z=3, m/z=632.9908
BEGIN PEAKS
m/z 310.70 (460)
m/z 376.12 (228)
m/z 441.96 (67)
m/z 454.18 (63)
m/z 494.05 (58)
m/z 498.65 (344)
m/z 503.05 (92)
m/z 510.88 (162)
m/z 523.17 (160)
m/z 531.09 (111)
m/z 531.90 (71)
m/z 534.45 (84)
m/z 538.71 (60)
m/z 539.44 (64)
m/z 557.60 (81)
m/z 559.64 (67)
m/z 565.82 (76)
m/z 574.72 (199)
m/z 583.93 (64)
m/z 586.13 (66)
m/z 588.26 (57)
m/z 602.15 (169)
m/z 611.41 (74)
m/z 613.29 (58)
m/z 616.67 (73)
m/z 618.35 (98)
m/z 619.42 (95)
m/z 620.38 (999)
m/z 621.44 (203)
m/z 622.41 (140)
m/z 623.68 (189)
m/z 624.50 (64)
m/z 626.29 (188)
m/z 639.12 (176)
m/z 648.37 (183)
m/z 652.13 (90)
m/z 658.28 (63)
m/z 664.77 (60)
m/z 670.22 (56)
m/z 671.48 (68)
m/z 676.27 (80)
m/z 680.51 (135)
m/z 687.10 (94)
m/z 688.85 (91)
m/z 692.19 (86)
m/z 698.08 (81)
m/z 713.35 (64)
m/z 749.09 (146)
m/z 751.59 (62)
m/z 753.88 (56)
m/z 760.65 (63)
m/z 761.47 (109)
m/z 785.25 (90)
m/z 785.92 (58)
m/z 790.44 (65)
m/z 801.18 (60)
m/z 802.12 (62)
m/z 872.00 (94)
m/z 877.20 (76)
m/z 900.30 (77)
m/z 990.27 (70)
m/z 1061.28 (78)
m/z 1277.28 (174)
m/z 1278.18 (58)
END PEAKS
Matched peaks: y1 +K[+229.1629] (376.12) | y2 +F (523.17) | y3 +P (620.38) | y3 2+ (310.70) | y6 2+ +ASE (454.18) | y7 2+ +L (510.88) | y10 2+ +FGA (648.37) | y11 2+ +V (698.08) | y13 2+ +GQ (790.44) | b5 (503.05) | b6 +V (602.15) | b7 +F (749.09) | b9 +GA (877.20) | b10 +L (990.27) | b11 +A (1061.28) | b11 2+ (531.09) | b13 +SE (1277.28) | b15 2+ +PF (761.47) | y11-H2O 2+ (688.85) | y9 2+ or b12 2+ (574.72) | b13 2+ or y10-H2O 2+ (639.12) | y3 13C (621.44) | b13 13C (1278.18)
Match: DSDGQVFGALASEPFK[+229.1629], probability 99%
Mods: a TMT 6/10/11-plex tag on K16 | Elemental formula: C82[13C]4H130N19[15N]O28 | Matched intensity: 54% | Protein match: Oxidation resistance protein 1 (Oxr1, Q4KMM3) | Protein's organism: Mus musculus | Precursor neutral mass: 1895.951 Da | Residues whose order the peaks leave open: D1-D3, G4-Q5, G8-A9, S12-E13

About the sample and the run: The study covers Homo sapiens and Mus musculus. Experimental condition: material: hippocampus; tmt channels: Ubqln2 knockout and wild type littermates mixed; method: TMT10-plex SPS-MS3, Orbitrap Fusion; fraction: 12. The digesting enzyme was trypsin. For these spectra the fragmentation method was CID. The fragment scans are low resolution (about ±0.5 m/z).